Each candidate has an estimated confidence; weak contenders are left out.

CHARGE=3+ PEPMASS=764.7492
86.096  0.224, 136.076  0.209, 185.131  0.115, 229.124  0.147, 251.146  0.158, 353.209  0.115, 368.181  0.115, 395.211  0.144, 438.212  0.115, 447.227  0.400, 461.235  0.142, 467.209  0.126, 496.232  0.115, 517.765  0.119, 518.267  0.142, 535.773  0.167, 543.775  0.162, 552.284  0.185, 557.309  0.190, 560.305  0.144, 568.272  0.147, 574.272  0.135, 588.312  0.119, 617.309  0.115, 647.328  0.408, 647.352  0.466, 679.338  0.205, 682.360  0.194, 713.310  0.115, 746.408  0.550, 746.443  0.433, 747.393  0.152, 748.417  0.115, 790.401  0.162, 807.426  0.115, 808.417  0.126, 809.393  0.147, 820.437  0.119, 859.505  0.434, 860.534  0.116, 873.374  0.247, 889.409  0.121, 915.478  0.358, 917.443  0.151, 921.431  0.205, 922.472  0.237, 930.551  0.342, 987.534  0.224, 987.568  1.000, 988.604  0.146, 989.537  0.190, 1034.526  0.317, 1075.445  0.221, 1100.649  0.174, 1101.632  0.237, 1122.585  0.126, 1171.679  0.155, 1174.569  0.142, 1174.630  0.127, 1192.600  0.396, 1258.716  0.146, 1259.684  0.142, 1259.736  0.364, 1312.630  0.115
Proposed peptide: LHGSVGGAQNLSALGALVSLSNAR
Probability: 0.99
Could also be: -
PTMs: none; Chemical formula: C97H166N32O32; Calculated monoisotopic mass: 2291.2346 Da; Precursor error: -3.8 ppm; Bonds covered: 14 of 23; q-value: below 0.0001; From protein: Proline-, glutamic acid- and leucine-rich protein 1 (PELP1, Q8IZL8); Location: 75-98; Neutral mass: 2291.226 Da
Fragment ions:
86.096  0.224 (L/I immonium), 136.076  0.209 (unassigned), 185.131  0.115 (internal-AL), 229.124  0.147 (unassigned), 251.146  0.158 (b2), 353.209  0.115 (unassigned), 368.181  0.115 (unassigned), 395.211  0.144 (b4), 438.212  0.115 (unassigned), 447.227  0.400 (y4), 461.235  0.142 (b10^2), 467.209  0.126 (unassigned), 496.232  0.115 (unassigned), 517.765  0.119 (b11^2), 518.267  0.142 (b11^2 iso1), 535.773  0.167 (unassigned), 543.775  0.162 (unassigned), 552.284  0.185 (b12-H2O^2), 557.309  0.190 (unassigned), 560.305  0.144 (y5), 568.272  0.147 (unassigned), 574.272  0.135 (unassigned), 588.312  0.119 (unassigned), 617.309  0.115 (unassigned), 647.328  0.408 (unassigned), 647.352  0.466 (y6), 679.338  0.205 (unassigned), 682.360  0.194 (unassigned), 713.310  0.115 (unassigned), 746.408  0.550 (y7), 746.443  0.433 (unassigned), 747.393  0.152 (unassigned), 748.417  0.115 (unassigned), 790.401  0.162 (unassigned), 807.426  0.115 (b9), 808.417  0.126 (unassigned), 809.393  0.147 (unassigned), 820.437  0.119 (unassigned), 859.505  0.434 (y8), 860.534  0.116 (unassigned), 873.374  0.247 (unassigned), 889.409  0.121 (unassigned), 915.478  0.358 (unassigned), 917.443  0.151 (unassigned), 921.431  0.205 (unassigned), 922.472  0.237 (unassigned), 930.551  0.342 (y9), 987.534  0.224 (unassigned), 987.568  1.000 (y10), 988.604  0.146 (unassigned), 989.537  0.190 (unassigned), 1034.526  0.317 (b11), 1075.445  0.221 (unassigned), 1100.649  0.174 (y11), 1101.632  0.237 (unassigned), 1122.585  0.126 (unassigned), 1171.679  0.155 (y12), 1174.569  0.142 (unassigned), 1174.630  0.127 (unassigned), 1192.600  0.396 (b13), 1258.716  0.146 (y13), 1259.684  0.142 (unassigned), 1259.736  0.364 (unassigned), 1312.630  0.115 (unassigned)

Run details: Species of origin: Homo sapiens. Protease used: trypsin. Mass spectrometer: TripleTOF 5600.